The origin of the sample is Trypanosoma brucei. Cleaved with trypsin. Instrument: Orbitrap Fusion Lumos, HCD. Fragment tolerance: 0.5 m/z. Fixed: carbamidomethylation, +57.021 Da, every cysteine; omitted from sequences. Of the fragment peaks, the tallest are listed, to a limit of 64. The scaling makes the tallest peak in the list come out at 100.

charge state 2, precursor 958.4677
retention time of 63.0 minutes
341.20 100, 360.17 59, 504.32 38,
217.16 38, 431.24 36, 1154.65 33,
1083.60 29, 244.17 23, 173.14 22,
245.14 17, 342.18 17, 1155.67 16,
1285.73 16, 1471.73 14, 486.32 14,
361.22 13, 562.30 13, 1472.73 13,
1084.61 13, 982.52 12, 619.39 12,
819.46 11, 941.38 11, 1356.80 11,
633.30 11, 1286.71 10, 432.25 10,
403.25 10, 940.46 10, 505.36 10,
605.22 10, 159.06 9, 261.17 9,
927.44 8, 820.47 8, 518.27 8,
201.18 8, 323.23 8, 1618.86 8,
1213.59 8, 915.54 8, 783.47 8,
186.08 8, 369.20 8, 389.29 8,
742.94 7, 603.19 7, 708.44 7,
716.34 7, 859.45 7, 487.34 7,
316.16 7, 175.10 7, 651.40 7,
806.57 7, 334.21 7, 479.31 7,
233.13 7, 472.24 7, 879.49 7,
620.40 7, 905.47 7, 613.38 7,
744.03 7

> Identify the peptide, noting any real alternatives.
SLPFDAMATYTVDYPPK (confidence 0.99)

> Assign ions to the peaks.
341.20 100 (y3), 360.17 59 (?), 504.32 38 (y4),
217.16 38 (?), 431.24 36 (?), 1154.65 33 (y10),
1083.60 29 (y9), 244.17 23 (y2), 173.14 22 (a2),
245.14 17 (?), 342.18 17 (?), 1155.67 16 (y10 M+1),
1285.73 16 (y11), 1471.73 14 (y13), 486.32 14 (y4-H2O),
361.22 13 (?), 562.30 13 (?), 1472.73 13 (y13 M+1),
1084.61 13 (y9 M+1), 982.52 12 (y8), 619.39 12 (y5),
819.46 11 (y7), 941.38 11 (?), 1356.80 11 (y12),
633.30 11 (?), 1286.71 10 (y11 M+1), 432.25 10 (?),
403.25 10 (?), 940.46 10 (?), 505.36 10 (y4 M+1),
605.22 10 (?), 159.06 9 (?), 261.17 9 (?),
927.44 8 (?), 820.47 8 (?), 518.27 8 (?),
201.18 8 (b2), 323.23 8 (y3-H2O), 1618.86 8 (y14),
1213.59 8 (?), 915.54 8 (?), 783.47 8 (?),
186.08 8 (?), 369.20 8 (?), 389.29 8 (?),
742.94 7 (?), 603.19 7 (?), 708.44 7 (?),
716.34 7 (?), 859.45 7 (?), 487.34 7 (?),
316.16 7 (?), 175.10 7 (?), 651.40 7 (?),
806.57 7 (?), 334.21 7 (?), 479.31 7 (?),
233.13 7 (?), 472.24 7 (?), 879.49 7 (?),
620.40 7 (?), 905.47 7 (?), 613.38 7 (b6-H2O),
744.03 7 (?)

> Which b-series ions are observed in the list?
b2.